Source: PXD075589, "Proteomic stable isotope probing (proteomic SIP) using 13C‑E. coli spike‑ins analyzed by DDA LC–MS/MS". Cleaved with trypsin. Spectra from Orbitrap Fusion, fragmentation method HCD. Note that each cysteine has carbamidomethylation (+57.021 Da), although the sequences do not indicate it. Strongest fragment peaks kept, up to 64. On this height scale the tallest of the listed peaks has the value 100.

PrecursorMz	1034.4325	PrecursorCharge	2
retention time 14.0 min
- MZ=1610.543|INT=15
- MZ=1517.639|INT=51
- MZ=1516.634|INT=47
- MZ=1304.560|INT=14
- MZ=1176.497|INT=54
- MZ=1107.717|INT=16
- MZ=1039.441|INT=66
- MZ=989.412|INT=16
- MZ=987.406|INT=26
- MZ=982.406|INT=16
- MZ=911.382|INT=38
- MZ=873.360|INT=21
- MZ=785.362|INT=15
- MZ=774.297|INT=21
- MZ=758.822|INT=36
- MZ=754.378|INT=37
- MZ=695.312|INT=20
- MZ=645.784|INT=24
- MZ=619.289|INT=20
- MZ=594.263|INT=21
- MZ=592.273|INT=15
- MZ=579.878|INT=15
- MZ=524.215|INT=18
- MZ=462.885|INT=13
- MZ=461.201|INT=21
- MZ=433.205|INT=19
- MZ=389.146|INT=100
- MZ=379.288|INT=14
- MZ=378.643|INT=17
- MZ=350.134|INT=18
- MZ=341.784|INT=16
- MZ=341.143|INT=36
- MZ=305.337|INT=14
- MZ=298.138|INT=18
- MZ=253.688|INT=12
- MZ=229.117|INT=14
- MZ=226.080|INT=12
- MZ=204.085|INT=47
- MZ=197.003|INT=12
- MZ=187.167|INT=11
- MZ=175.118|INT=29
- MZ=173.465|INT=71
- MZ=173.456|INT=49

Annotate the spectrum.
175.118 -> y1, 229.117 -> b2, 341.143 -> internal PDQ, 389.146 -> b3, 594.263 -> y5, 695.312 -> y6, 758.822 -> y14(2+), 911.382 -> y8, 1039.441 -> y10, 1176.497 -> y11, 1304.560 -> y12, 1516.634 -> y14, 1517.639 -> y14 13C

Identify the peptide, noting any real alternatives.
IDCYPDQHGASETSCTAR (near certain, 99%)

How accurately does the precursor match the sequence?
We calculate m/z 1034.4284, so the error is +4.0 ppm.

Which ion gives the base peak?
Ion b3 is the peak at m/z 389.146: the first 3 residues (IDC), charge 1+.